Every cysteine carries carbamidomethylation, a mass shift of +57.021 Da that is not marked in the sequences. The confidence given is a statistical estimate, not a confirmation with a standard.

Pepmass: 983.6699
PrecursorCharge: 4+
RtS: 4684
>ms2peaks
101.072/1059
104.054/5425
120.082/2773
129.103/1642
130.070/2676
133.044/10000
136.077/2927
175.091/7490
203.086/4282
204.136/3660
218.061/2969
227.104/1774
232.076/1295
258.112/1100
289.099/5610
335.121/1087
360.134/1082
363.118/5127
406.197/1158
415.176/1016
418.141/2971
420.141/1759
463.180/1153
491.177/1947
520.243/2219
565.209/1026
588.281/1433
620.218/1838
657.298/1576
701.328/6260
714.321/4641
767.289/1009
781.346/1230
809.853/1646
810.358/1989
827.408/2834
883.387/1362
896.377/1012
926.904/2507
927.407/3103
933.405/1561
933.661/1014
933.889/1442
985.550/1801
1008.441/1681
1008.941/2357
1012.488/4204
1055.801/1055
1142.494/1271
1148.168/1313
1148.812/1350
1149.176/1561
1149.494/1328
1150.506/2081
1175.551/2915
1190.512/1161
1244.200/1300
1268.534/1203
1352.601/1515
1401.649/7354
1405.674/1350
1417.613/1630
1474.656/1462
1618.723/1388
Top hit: MACGAEFSMIMDCKGNLYSFGCPEYGQLGHNSDGK
Estimated confidence: 99%
Close rivals: none close
Formula: C165H247N45O55S6
Calculated monoisotopic mass: 3930.6238 Da
Mass error: +6.8 ppm
Protein match: Protein RCC2 (RCC2, Q9P258)
Protein positions: 259-293
Neutral mass: 3930.650 Da
Residues the ladder does not order: M1-A2, S8-I10, M11-K14, G15-L17, P23-E24, G26-Q27, S32-D33, G34-K35
Matched peaks: immonium C(cam) (133.044); a2 (175.091); y13 (1401.649); y13^2+ (701.328); int. ACG (289.099); immonium M (104.054); b3 (363.118); y7 (714.321); b2 (203.086); y10 (1012.488); y2 (204.136); y17^2+ M+1 (927.407); int. CGAE (418.141); int. CG (218.061); immonium Y (136.077); y11 (1175.551); y8 (827.408); immonium F (120.082); y17^2+ (926.904); y18^2+ M+1 (1008.941); y5 (520.243); y21^2+ (1150.506); y15^2+ M+1 (810.358); b5 (491.177); b6 (620.218); int. PE (227.104); b4 (420.141); y18^2+ (1008.441); y15^2+ (809.853); y1-H2O (129.103); y25^2+ (1417.613); y6 (657.298); y11^2+ (588.281); y15 (1618.723); y16^2+ (883.387); int. AC (232.076); y14^2+ (781.346); y32^3+ (1190.512); y4 (406.197); a5 (463.180); int. GAE (258.112); a3 (335.121); int. ACGA (360.134); immonium Q (101.072); y28^3+ (1055.801); b7 (767.289)

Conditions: In terms of species, the sample is from Homo sapiens. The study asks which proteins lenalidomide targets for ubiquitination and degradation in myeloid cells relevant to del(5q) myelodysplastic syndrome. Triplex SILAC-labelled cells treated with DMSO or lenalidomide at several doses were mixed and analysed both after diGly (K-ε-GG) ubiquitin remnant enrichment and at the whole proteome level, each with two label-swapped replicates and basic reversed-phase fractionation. Digestion enzyme: trypsin. Fragmentation used: HCD.